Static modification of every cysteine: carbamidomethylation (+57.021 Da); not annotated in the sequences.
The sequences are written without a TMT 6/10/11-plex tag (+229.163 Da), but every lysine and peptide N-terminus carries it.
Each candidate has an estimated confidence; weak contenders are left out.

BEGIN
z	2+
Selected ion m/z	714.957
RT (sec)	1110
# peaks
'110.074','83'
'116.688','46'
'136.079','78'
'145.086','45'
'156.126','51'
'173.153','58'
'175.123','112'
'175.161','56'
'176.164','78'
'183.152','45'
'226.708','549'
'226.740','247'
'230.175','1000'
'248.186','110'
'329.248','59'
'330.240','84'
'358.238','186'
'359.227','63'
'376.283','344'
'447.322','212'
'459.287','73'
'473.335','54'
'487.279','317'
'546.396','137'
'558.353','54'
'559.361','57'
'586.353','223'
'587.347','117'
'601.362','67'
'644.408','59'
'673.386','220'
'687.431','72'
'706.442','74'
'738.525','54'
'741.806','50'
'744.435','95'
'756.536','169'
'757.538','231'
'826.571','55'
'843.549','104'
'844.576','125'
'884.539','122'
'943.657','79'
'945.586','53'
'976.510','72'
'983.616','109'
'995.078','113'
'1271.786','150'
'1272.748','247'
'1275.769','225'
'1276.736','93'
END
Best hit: QEVSPIVAK, very high, 99%
PTMs: only the fixed ones
Elemental formula: C59[13C]8H115N13[15N]2O18
Cleavages seen: 8 of 8
Order not fixed by the main ion series: none
Interpreted peaks: tag ion 230.175, y4^2 330.240, b1 358.238, y1 376.283, y2 447.322, a2 459.287, b2 487.279, y3 546.396, a3 558.353, b3 586.353, b3 isotope 587.347, b4 673.386, prec-NH3^2 706.442, y5 756.536, y6 843.549

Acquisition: organism=Arabidopsis thaliana. Sample details: material: whole seedlings. Cleaved with trypsin. Spectra were acquired by HCD fragmentation; the instrument was Q Exactive.